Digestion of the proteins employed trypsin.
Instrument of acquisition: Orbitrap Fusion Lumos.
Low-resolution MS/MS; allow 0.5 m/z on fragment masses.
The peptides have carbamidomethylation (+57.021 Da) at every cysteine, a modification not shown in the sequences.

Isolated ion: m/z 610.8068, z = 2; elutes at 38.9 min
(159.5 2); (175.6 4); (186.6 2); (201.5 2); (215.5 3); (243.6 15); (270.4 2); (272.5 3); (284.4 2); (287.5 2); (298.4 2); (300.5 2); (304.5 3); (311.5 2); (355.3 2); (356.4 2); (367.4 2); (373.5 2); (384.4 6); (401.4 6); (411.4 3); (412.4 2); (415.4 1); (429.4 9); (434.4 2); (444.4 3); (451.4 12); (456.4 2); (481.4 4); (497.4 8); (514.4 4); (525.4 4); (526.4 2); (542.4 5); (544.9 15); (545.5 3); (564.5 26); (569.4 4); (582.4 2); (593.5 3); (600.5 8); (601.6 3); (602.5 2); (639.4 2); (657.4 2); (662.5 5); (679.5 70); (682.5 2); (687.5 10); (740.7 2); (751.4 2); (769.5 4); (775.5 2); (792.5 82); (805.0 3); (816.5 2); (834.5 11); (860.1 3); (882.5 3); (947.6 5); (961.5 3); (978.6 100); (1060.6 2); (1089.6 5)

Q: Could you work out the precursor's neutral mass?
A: Subtract 1.00728 from the m/z and multiply the result by 2: 1219.599 Da.

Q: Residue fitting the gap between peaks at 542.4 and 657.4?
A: The gap is 115.0, which matches aspartate (D), residue mass 115.0.

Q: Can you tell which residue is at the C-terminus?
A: That is arginine (R).

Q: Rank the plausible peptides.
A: GGQWLDLFER [secure]

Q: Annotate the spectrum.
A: 401.4 a4 | 411.4 b4-H2O | 429.4 b4 | 451.4 y3 | 514.4 a5 | 525.4 b5-NH3 | 542.4 b5 | 544.9 y8-H2O++ | 564.5 y4 | 639.4 b6-H2O | 657.4 b6 | 662.5 y5-NH3 | 679.5 y5 | 775.5 y6-NH3 | 792.5 y6 | 961.5 y7-NH3 | 978.6 y7 | 1089.6 y8-NH3

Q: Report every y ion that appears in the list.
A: y3, y4, y5, y6 and y7.

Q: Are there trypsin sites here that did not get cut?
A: No missed sites.

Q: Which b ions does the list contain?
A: b4, b5 and b6.

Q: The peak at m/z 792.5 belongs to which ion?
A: The ion y6 accounts for m/z 792.5: the last 6 residues (LDLFER), charge 1+.